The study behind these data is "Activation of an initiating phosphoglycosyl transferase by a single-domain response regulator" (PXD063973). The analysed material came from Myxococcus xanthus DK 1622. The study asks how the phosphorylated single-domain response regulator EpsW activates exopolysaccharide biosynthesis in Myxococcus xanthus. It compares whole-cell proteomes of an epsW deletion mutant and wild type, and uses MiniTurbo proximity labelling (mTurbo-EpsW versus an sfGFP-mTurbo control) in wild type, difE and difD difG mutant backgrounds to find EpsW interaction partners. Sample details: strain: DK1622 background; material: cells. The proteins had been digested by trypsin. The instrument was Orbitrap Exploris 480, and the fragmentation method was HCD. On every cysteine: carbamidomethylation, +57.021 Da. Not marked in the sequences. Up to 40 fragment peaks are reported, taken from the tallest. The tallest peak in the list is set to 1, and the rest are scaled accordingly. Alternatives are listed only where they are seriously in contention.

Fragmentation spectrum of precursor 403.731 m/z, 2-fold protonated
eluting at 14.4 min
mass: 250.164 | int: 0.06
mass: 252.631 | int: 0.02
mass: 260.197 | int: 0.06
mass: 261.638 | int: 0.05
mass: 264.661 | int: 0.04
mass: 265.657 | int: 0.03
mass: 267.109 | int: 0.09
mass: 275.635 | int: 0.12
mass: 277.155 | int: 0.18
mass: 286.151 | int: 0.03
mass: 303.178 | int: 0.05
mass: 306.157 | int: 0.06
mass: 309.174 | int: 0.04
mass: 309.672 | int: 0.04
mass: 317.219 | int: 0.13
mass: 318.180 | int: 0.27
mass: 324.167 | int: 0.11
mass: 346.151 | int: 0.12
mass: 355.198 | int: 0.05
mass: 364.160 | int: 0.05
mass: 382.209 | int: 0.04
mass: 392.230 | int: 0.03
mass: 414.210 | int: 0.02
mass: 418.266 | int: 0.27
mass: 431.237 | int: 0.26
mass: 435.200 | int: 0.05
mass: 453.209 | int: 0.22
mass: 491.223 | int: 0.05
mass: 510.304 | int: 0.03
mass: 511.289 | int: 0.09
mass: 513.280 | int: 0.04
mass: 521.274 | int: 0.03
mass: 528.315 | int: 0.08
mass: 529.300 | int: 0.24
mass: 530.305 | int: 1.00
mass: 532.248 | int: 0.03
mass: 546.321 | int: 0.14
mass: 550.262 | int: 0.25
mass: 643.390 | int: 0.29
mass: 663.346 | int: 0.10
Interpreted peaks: 303.178 -> y3, 431.237 -> y5, 530.305 -> y6, 265.657 -> y6++, 643.390 -> y7, 277.155 -> b2, 286.151 -> y3-NH3, 414.210 -> y5-NH3, 513.280 -> y6-NH3
Sequence: YLVAGGAR, 98%
Modifications: none
Elemental formula: C36H59N11O10
Theoretical neutral mass: 805.4446 Da
Share of listed intensity explained: 39%
Cleavages seen: 4 of 7
Protein match: Uncharacterized protein (MXAN_2191, Q1DAA9)
Position in protein: 47-54
Taxon: Myxococcus xanthus
Neutral mass: 805.447 Da
Residues the ladder does not order: A4-G5, G6-R8